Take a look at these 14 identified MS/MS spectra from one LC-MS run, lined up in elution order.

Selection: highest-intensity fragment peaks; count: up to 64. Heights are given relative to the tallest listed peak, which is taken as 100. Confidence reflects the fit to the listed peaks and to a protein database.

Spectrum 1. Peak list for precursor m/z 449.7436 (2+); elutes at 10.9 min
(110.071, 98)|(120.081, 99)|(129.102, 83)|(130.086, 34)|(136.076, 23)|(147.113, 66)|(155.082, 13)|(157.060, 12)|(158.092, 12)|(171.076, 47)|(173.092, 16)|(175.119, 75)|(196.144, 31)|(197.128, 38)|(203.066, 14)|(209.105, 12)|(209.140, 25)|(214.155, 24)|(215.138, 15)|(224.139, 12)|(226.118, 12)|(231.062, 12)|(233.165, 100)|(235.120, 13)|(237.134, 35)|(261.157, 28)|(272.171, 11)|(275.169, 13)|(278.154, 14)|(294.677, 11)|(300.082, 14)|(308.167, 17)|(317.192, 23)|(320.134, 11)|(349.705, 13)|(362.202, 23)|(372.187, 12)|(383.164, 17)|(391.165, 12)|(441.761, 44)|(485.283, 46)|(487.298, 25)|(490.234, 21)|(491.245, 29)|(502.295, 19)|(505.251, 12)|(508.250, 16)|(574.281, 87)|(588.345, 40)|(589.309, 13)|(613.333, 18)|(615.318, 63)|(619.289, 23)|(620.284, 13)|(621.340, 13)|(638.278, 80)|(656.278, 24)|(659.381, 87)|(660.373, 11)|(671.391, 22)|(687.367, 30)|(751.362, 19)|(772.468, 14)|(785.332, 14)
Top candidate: EAHAVLMK, 98%
Mass error: -1.8 ppm; Share of listed intensity explained: 19%; Observed mass: 897.473 Da
Identified fragments:
  110.071 imm(H)
  129.102 y1-H2O
  130.086 y1-NH3
  147.113 y1
  173.092 a2
  278.154 y2
  320.134 b3-H2O
  349.705 y6²⁺
  508.250 b5
  621.340 b6
Likely co-fragmented peptide: FIM(ox)ESGAK (2+, m/z 449.72): y3 275.169, y4 362.202, y5 491.245, y6 638.278, y7 751.362

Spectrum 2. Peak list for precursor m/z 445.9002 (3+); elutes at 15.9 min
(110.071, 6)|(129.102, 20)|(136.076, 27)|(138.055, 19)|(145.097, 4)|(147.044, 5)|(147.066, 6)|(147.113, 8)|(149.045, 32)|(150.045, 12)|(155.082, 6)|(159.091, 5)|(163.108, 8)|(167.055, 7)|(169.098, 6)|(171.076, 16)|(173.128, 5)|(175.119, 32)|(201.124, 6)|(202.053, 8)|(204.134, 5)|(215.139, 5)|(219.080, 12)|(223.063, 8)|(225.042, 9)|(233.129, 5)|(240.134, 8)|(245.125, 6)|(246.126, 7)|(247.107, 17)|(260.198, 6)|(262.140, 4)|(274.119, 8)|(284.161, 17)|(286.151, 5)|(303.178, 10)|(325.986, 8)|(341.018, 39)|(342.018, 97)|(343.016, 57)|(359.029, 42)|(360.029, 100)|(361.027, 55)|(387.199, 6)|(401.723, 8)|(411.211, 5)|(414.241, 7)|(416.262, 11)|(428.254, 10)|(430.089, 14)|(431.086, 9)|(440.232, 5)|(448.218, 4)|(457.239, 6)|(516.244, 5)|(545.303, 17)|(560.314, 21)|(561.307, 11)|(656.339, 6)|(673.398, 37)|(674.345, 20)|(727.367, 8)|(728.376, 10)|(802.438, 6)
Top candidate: QYLEKEELQR, 99%
Mass error: -3.2 ppm; Share of listed intensity explained: 17%; Observed mass: 1334.679 Da
Identified fragments:
  136.076 imm(Y)
  175.119 y1
  274.119 b2-H2O
  286.151 y2-NH3
  303.178 y2
  387.199 b3-H2O
  401.723 y6²⁺
  416.262 y3
  440.232 precursor-NH3³⁺
  457.239 y7-H2O²⁺
  516.244 b4-H2O
  545.303 y4
  656.339 y5-H2O
  674.345 y5
  802.438 y6

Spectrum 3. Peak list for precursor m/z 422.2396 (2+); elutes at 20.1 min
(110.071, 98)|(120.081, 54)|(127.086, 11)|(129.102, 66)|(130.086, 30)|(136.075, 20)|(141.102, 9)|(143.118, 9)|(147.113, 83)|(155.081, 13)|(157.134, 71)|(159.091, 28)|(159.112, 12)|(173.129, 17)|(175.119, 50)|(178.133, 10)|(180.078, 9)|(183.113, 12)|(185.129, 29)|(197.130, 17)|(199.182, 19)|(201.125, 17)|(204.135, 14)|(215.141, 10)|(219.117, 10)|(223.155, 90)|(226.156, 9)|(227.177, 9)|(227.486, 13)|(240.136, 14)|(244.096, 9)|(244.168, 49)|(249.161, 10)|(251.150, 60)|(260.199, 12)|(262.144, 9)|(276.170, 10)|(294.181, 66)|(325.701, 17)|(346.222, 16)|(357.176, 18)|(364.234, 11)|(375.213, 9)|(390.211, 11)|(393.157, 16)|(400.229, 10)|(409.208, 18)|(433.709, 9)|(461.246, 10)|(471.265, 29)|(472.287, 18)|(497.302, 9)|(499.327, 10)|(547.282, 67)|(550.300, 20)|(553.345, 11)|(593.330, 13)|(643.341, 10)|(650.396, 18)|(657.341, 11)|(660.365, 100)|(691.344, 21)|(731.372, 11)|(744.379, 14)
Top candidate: HILGEFK, 95%
Mass error: -0.5 ppm; Share of listed intensity explained: 39%; Observed mass: 842.465 Da
Identified fragments:
  110.071 imm(H)
  120.081 imm(F)
  129.102 y1-H2O
  130.086 y1-NH3
  147.113 y1
  223.155 a2
  251.150 b2
  276.170 y2-H2O
  294.181 y2
  346.222 b3-H2O
  364.234 b3
  550.300 b5
  593.330 y5

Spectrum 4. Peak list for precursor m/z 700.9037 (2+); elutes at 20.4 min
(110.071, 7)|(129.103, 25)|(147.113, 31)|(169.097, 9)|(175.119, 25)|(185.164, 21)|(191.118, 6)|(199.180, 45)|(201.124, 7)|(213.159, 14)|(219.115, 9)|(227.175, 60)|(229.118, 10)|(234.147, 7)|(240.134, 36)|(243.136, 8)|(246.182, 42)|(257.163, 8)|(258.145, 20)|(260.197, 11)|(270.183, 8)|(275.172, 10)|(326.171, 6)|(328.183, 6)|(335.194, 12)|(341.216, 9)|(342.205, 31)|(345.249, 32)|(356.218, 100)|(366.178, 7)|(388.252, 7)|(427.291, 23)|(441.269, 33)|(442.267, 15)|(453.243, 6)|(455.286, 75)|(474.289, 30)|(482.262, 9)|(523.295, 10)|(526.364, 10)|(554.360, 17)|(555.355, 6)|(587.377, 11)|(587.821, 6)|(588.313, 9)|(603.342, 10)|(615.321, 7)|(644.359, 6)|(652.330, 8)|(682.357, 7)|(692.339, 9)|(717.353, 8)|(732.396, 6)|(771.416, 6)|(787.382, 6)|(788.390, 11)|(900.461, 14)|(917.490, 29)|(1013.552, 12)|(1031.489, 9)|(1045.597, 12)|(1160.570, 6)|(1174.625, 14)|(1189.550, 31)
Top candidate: LIEKGETELIQK, 99%
Mass error: +0.4 ppm; Share of listed intensity explained: 38%; Observed mass: 1399.793 Da
Identified fragments:
  129.103 y1-H2O
  147.113 y1
  199.180 a2
  227.175 b2
  257.163 y2-H2O
  258.145 y2-NH3
  275.172 y2
  356.218 b3
  388.252 y3
  523.295 y9²⁺
  587.821 y10²⁺
  644.359 y11²⁺
  771.416 b7
  900.461 b8
  917.490 y8
  1013.552 b9
  1045.597 y9
  1174.625 y10

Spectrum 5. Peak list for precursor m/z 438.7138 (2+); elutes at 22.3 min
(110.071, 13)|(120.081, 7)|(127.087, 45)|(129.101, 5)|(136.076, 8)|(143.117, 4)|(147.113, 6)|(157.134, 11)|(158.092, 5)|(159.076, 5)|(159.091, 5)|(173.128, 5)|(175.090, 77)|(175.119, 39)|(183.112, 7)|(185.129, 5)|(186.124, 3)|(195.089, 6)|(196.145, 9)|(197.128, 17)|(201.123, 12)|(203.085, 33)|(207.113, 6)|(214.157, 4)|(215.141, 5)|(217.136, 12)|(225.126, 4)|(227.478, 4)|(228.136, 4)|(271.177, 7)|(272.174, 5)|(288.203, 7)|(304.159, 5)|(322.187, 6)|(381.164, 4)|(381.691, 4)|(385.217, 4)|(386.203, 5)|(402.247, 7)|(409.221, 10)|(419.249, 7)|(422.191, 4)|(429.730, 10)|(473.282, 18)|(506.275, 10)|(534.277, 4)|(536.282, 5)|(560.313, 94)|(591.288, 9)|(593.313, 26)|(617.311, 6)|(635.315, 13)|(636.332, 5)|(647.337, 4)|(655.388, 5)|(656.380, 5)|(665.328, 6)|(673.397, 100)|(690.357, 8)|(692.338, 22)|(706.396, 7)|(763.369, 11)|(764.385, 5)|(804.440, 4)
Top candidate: NPEDVFR, 90%
Mass error: -0.8 ppm; Share of listed intensity explained: 9%; Observed mass: 875.413 Da
Identified fragments:
  120.081 imm(F)
  158.092 y1-NH3
  175.119 y1
  322.187 y2
  381.691 y6²⁺
  536.282 y4
  665.328 y5
Likely co-fragmented peptide: AMLSANIR (2+, m/z 438.24): b2 203.085, y2 288.203, y3 402.247, y4 473.282, y5 560.313, y6 673.397, y7 804.440

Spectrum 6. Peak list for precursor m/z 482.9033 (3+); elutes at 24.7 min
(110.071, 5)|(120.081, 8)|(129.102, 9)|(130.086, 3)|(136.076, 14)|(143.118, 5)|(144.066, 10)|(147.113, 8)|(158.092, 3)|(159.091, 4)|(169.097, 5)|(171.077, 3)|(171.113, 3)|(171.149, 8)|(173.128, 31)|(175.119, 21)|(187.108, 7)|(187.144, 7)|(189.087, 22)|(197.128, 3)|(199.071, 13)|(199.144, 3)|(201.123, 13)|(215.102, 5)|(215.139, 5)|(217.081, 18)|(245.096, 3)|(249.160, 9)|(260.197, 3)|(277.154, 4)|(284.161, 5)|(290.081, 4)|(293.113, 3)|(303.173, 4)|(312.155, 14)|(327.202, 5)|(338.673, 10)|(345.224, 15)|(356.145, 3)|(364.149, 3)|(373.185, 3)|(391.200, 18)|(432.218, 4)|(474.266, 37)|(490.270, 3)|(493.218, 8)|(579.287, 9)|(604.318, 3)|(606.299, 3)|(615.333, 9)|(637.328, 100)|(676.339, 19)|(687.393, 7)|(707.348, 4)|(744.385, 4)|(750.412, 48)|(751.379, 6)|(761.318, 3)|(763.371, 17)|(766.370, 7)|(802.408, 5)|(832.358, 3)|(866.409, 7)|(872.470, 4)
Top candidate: VC(cam)EWKEPEELK, 90%
Mass error: +1.4 ppm; Share of listed intensity explained: 7%; Observed mass: 1445.688 Da
Identified fragments:
  129.102 y1-H2O
  130.086 y1-NH3
  147.113 y1
  159.091 imm(W)
  260.197 y2
  615.333 y5
  744.385 y6
  832.358 b6
  872.470 y7
Likely co-fragmented peptide: VDFNVPM(ox)K (2+, m/z 483.24): b2 215.102, y3 391.200, y4 490.270, y6 751.379, y7 866.409

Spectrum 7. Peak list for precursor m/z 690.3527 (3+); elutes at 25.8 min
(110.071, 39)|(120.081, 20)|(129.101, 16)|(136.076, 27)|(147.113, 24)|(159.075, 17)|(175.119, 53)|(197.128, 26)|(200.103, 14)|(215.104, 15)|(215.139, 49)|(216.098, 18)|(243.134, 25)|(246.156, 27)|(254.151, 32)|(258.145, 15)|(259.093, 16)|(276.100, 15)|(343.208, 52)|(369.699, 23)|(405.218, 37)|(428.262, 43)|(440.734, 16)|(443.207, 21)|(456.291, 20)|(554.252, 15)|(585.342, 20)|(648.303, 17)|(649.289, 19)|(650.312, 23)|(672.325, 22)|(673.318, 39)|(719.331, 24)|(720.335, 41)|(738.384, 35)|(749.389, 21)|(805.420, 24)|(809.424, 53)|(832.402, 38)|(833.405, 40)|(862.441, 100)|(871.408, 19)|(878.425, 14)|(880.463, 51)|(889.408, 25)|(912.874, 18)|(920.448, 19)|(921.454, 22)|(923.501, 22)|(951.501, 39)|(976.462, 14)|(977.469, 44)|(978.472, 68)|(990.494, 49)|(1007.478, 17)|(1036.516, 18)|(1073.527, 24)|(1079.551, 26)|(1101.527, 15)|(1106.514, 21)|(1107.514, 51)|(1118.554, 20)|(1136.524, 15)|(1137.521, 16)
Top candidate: RGPEAVGAAAAQQGGYEIPAR, 99%
Mass error: -4.2 ppm; Share of listed intensity explained: 40%; Observed mass: 2068.036 Da
Identified fragments:
  136.076 imm(Y)
  175.119 y1
  200.103 int. GAA
  246.156 y2
  343.208 y3
  369.699 b8²⁺
  405.218 b9²⁺
  440.734 b10²⁺
  456.291 y4
  585.342 y5
  738.384 b8
  805.420 y7
  809.424 b9
  862.441 y8
  880.463 b10
  923.501 a11
  951.501 b11
  990.494 y9
  1079.551 b12
  1101.527 y10-NH3
  1118.554 y10

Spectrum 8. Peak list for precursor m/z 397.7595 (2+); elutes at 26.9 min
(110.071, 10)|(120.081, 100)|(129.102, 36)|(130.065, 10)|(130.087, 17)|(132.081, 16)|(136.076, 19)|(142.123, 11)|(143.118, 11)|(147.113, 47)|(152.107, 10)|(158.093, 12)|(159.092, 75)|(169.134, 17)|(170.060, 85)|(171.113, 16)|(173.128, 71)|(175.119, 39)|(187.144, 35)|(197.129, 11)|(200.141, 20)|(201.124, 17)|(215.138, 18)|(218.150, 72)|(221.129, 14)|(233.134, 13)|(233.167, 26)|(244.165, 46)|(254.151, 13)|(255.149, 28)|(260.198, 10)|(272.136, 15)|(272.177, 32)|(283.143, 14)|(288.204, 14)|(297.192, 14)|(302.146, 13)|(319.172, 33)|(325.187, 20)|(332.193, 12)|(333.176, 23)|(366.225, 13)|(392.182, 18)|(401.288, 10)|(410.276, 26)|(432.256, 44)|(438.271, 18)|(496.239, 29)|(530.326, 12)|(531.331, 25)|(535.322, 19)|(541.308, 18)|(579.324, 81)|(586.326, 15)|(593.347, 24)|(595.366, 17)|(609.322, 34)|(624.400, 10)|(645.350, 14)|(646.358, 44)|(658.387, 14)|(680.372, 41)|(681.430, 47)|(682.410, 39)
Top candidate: IGGPLLPK, 90%
Mass error: -2.2 ppm; Share of listed intensity explained: 18%; Observed mass: 793.504 Da
Identified fragments:
  129.102 y1-H2O
  130.087 y1-NH3
  143.118 a2
  147.113 y1
  171.113 b2
  200.141 a3
  244.165 y2
  297.192 a4
  325.187 b4
  410.276 a5
  438.271 b5
  681.430 y7

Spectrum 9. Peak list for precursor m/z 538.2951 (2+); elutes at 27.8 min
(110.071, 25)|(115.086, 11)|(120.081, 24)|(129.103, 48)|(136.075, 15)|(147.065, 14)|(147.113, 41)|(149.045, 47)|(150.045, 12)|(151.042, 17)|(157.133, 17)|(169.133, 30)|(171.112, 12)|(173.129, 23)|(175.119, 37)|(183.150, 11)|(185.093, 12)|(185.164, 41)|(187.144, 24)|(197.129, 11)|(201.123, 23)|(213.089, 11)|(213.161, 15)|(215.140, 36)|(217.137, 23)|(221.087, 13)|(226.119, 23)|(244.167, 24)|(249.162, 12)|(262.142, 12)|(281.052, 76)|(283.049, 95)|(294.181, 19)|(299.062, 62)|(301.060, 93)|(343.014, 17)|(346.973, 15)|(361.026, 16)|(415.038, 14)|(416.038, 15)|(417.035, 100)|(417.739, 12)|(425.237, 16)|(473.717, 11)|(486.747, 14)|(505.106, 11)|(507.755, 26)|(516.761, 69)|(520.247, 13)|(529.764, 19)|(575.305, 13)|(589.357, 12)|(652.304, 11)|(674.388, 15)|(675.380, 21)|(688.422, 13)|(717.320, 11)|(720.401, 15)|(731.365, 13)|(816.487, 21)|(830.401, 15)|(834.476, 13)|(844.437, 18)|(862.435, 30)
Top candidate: VC(cam)GAVIDTLK, 90%
Mass error: +1.2 ppm; Share of listed intensity explained: 8%; Observed mass: 1074.576 Da
Identified fragments:
  129.103 y1-H2O
  147.113 y1
  589.357 y5
  688.422 y6
  816.487 y8

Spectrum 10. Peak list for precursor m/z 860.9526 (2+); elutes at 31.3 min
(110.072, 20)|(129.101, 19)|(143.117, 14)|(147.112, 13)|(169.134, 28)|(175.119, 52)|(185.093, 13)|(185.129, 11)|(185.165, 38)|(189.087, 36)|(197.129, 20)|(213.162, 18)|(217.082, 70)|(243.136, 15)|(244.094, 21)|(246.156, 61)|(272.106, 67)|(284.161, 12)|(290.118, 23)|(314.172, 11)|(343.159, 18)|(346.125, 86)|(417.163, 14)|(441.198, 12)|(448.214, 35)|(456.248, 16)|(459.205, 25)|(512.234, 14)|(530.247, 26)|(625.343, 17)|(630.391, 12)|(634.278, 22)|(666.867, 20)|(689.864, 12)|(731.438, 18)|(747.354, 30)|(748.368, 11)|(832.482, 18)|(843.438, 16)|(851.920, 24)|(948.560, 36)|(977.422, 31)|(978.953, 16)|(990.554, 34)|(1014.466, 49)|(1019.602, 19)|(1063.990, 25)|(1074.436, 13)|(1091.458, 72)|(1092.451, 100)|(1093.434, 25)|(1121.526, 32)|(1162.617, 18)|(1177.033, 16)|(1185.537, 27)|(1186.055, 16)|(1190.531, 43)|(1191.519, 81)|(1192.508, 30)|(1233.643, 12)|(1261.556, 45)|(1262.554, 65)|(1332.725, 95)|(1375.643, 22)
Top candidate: GTMVPSEAPLLHNQVK, 90%
Mass error: -4.1 ppm; Share of listed intensity explained: 18%; Observed mass: 1719.891 Da
Identified fragments:
  110.072 imm(H)
  129.101 y1-H2O
  147.112 y1
  272.106 b3-H2O
  290.118 b3
  625.343 y5
  666.867 y12²⁺
  948.560 y8
  1019.602 y9
  1233.643 b12
  1332.725 y12
Likely co-fragmented peptide: SEELAVNDDLADSDAR (2+, m/z 860.39): y1 175.119, b2 217.082, y2 246.156, b3 346.125, y4 448.214, b5 530.247, y6 634.278, y9 977.422, y10 1091.458, y11 1190.531

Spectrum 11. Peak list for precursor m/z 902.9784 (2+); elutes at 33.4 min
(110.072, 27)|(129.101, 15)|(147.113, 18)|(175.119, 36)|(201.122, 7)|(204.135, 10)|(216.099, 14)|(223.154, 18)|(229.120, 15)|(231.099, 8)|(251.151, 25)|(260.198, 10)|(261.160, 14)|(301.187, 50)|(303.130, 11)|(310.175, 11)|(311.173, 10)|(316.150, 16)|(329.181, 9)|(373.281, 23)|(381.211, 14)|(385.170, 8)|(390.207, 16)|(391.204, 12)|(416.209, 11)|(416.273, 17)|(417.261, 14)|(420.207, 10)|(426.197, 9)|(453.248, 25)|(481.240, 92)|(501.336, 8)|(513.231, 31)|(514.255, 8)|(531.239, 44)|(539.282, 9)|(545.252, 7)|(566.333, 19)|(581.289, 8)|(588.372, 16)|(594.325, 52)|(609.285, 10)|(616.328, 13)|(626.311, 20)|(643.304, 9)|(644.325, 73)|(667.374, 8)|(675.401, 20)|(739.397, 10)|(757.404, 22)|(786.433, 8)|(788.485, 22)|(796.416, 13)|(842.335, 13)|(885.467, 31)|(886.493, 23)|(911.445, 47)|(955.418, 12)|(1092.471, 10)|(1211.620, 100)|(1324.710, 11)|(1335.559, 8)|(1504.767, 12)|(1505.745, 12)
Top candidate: TELHIPNVDLKEDPGK, 99%
Mass error: +3.1 ppm; Share of listed intensity explained: 39%; Observed mass: 1803.942 Da
Identified fragments:
  110.072 imm(H)
  129.101 y1-H2O
  147.113 y1
  204.135 y2
  231.099 b2
  301.187 y3
  311.173 int. PNV
  416.209 y4
  426.197 int. PNVD
  453.248 a4
  481.240 b4
  539.282 int. PNVDL
  545.252 y5
  566.333 a5
  594.325 b5
  667.374 int. PNVDLK
  786.433 y7
  1211.620 y11
  1324.710 y12
  1504.767 b13

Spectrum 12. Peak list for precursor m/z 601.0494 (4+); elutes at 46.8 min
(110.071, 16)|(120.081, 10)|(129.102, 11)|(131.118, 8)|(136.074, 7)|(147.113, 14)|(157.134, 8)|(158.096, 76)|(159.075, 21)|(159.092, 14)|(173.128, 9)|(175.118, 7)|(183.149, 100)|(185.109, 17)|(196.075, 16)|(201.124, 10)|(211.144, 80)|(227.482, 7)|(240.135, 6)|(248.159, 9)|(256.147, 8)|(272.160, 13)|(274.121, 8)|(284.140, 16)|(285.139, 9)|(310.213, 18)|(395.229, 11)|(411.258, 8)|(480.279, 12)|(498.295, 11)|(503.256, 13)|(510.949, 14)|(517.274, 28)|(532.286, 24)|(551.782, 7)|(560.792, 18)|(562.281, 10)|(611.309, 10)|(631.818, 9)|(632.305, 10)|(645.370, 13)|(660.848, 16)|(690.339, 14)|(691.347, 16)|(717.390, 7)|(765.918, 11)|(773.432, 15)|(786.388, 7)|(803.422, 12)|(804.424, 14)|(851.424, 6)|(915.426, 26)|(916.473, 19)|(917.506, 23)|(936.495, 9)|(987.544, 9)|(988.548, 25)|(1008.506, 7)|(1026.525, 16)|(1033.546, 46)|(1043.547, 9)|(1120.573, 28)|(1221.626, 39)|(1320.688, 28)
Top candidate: LC(cam)PLKDEPWPIHPWEPGSSR, 90%
Mass error: +0.0 ppm; Share of listed intensity explained: 9%; Observed mass: 2400.168 Da
Identified fragments:
  110.071 imm(H)
  159.092 imm(W)
  175.118 y1
  274.121 b2
  503.256 y5
  631.818 y11²⁺
  632.305 y6
  915.426 y8
Likely co-fragmented peptide: TGIPIVTSPYQIHFTK (3+, m/z 601.33): y1 147.113, b2 159.075, y2 248.159, b3 272.160, y3 395.229, y4 532.286, y5 645.370, y6 773.432, y7 936.495, y8 1033.546, y9 1120.573, y10 1221.626, y11 1320.688

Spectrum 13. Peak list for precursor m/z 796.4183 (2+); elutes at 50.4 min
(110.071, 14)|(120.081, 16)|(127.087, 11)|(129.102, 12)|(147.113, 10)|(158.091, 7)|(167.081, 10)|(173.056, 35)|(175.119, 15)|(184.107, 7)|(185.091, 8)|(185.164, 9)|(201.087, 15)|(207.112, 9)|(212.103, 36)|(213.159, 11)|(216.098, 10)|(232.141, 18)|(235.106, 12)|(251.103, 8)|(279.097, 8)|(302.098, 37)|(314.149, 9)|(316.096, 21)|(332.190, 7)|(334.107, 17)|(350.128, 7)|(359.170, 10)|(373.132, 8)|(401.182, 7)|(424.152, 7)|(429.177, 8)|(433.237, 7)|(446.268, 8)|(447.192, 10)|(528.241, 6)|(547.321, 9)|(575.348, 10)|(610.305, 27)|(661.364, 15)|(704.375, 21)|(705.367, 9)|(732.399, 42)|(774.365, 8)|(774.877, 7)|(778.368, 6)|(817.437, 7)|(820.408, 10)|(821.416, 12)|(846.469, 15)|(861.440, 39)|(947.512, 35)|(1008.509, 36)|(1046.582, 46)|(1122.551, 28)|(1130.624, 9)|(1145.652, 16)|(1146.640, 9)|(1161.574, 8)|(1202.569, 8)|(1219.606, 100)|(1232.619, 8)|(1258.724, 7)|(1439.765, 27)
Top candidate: EGM(ox)LVVTGVDLLSSR, 99%
Mass error: -4.2 ppm; Share of listed intensity explained: 21%; Observed mass: 1590.822 Da
Identified fragments:
  158.091 y1-NH3
  175.119 y1
  316.096 b3-H2O
  334.107 b3
  429.177 b4-H2O
  447.192 b4
  528.241 b5-H2O
  575.348 y5
  846.469 y8
  947.512 y9
  1046.582 y10
  1145.652 y11
  1258.724 y12

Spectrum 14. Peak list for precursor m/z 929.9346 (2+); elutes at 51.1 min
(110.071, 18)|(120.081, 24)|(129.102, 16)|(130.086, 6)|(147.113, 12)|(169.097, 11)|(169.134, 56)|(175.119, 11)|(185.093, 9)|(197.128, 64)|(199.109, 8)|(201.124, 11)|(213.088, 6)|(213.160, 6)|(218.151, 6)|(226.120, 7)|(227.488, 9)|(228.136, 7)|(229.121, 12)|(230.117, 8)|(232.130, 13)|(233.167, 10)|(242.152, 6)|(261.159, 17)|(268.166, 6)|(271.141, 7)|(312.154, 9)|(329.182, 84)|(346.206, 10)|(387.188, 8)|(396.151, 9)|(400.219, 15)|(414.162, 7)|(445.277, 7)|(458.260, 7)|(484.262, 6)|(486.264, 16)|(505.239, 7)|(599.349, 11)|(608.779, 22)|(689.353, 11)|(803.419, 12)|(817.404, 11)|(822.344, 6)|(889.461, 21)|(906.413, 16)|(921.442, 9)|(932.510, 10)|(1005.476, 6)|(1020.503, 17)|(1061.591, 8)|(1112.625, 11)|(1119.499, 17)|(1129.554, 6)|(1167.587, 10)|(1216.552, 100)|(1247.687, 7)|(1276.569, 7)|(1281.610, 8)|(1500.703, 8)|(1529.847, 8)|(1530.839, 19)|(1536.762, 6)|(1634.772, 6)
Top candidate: QTNSFNFMSLEDVQAK, 99%
Mass error: -1.1 ppm; Share of listed intensity explained: 29%; Observed mass: 1857.855 Da
Identified fragments:
  120.081 imm(F)
  129.102 y1-H2O
  130.086 y1-NH3
  147.113 y1
  201.124 y2-NH3
  213.088 b2-NH3
  218.151 y2
  230.117 b2
  329.182 y3-NH3
  346.206 y3
  414.162 b4-NH3
  445.277 y4
  689.353 y6
  822.344 b7-NH3
  889.461 y8
  1020.503 y9
  1167.587 y10
  1281.610 y11

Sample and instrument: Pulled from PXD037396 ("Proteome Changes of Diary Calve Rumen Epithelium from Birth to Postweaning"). The sample analysed here came from Bos taurus. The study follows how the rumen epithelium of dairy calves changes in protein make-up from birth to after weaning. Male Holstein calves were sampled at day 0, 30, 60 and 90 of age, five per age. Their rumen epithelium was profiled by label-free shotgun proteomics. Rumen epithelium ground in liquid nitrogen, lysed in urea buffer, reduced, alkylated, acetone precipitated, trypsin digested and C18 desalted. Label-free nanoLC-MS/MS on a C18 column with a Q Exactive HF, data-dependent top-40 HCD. Recorded for this sample: strain: Holstein; material: rumen epithelium. The peptides come from proteins digested with trypsin. Setup: Q Exactive HF, HCD.